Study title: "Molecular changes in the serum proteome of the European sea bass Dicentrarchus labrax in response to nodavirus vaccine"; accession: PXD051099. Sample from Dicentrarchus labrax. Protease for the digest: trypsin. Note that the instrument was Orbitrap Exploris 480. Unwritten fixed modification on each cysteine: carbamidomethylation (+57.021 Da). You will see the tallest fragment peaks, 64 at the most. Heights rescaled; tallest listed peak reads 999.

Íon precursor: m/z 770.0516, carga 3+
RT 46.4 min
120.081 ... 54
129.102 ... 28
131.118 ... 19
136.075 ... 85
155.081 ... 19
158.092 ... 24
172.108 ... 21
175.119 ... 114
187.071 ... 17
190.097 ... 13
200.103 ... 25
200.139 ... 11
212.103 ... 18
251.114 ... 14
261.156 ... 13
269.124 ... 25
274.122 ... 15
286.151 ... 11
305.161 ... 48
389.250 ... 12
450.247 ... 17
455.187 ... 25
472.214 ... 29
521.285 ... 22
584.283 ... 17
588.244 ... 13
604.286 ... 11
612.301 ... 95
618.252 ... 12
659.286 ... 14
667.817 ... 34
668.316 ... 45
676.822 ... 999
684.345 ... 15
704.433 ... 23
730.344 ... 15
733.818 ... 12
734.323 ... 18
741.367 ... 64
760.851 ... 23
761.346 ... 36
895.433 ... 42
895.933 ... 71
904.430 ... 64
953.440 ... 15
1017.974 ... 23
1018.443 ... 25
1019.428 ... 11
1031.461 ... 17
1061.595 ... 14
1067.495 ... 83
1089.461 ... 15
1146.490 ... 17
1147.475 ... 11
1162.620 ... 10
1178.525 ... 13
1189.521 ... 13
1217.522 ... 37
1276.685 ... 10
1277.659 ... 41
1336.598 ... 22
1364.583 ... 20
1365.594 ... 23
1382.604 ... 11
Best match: QAYNQAQNIN[Deamidated]TDEITTLKNK - 60%; alternatively QAYNQAQN[Deamidated]INTDEITTLKNK - 10%; alternatively QAYNQAQ[Deamidated]NINTDEITTLKNK - 5%; alternatively something unlisted - 25%
Assigned peaks (best match):
ion	m/z
immonium Y	136.075
y11	1277.659
y1-18	129.102
b2	200.103
y6	704.433
a2	172.108
b6-17	659.286
y9	1061.595
b5-17	588.244
y2	261.156
y3	389.250
y10	1162.620